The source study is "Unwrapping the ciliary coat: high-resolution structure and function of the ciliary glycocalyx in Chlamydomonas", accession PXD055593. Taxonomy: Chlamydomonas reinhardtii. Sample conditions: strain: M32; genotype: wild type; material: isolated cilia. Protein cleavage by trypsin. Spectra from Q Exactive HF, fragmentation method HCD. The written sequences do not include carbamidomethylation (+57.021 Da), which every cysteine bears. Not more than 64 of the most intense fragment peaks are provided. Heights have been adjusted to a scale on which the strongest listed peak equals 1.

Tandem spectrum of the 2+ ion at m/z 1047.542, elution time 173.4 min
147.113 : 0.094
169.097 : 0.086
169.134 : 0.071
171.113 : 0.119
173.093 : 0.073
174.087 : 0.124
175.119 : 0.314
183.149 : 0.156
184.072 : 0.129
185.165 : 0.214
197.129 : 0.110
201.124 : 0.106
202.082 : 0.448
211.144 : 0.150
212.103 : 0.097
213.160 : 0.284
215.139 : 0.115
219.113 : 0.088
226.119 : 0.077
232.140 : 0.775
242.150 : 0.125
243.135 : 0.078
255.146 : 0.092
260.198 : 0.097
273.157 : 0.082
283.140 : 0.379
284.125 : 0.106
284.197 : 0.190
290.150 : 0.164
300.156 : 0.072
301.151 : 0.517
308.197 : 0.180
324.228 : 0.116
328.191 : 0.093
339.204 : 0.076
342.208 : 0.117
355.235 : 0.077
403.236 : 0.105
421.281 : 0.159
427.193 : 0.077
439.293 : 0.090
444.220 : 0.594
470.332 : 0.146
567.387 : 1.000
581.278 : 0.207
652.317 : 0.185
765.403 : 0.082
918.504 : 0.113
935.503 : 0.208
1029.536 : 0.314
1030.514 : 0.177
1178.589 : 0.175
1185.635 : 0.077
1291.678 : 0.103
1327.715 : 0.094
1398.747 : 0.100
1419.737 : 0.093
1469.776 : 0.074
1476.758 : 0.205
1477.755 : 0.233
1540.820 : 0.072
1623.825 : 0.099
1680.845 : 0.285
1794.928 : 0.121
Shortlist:
- NSVIGFGGAIENGLIAHPDGR - confident
Modifications: none
Calculated monoisotopic mass: 2093.0654 Da
Share of listed intensity explained: 58%
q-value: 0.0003
Observed mass: 2093.069 Da
Stretches of unproven order: N1-S2, G8-A9, E11-N12, G13-L14, P18-D19
Peak labels: 171.11 = IG internal, 174.09 = a2, 175.12 = y1, 184.07 = b2-H2O, 185.17 = VI-CO internal, 202.08 = b2, 213.16 = VI internal, 215.14 = IE-CO internal, 232.14 = y2, 242.15 = GAI internal, 243.14 = IE internal, 273.16 = a3, 283.14 = b3-H2O, 284.13 = b3-NH3, 284.20 = GLI internal, 301.15 = b3, 355.24 = GLIA internal, 427.19 = y4-NH3, 444.22 = y4, 581.28 = y5, 652.32 = y6, 765.40 = y7, 935.50 = y9, 1178.59 = y11, 1291.68 = y12, 1419.74 = y14, 1476.76 = y15, 1477.76 = y15 isotope, 1623.83 = y16, 1680.85 = y17